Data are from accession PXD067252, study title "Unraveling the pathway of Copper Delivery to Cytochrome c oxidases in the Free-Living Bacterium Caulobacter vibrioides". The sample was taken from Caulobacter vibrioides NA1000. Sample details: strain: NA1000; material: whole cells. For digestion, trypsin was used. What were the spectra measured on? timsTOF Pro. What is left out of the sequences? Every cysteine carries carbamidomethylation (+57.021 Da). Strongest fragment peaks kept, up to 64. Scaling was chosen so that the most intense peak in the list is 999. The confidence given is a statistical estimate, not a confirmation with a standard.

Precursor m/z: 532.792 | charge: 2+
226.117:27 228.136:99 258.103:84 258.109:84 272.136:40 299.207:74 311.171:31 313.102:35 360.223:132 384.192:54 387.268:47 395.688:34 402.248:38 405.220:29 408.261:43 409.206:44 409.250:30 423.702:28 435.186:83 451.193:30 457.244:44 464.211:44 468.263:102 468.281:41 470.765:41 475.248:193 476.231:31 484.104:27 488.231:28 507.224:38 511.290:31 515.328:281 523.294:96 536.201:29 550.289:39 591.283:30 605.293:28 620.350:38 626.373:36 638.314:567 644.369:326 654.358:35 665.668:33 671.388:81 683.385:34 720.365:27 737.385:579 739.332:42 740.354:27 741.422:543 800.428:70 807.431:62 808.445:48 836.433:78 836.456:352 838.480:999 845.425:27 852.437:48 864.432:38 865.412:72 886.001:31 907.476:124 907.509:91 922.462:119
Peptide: EPPPELLNR
Posterior probability: 0.95
Also possible: none found
PTMs: none | Elemental formula: C47H77N13O15 | Bonds covered: 6 of 8 | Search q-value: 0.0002 | Protein match: Uncharacterized protein (CCNA_01717, A0A0H3C8N0) | Species: Caulobacter vibrioides
Marked peaks: 272.136 -> y2-NH3, 402.248 -> y3, 468.263 -> y8++, 515.328 -> y4, 626.373 -> y5-H2O, 644.369 -> y5, 741.422 -> y6, 838.480 -> y7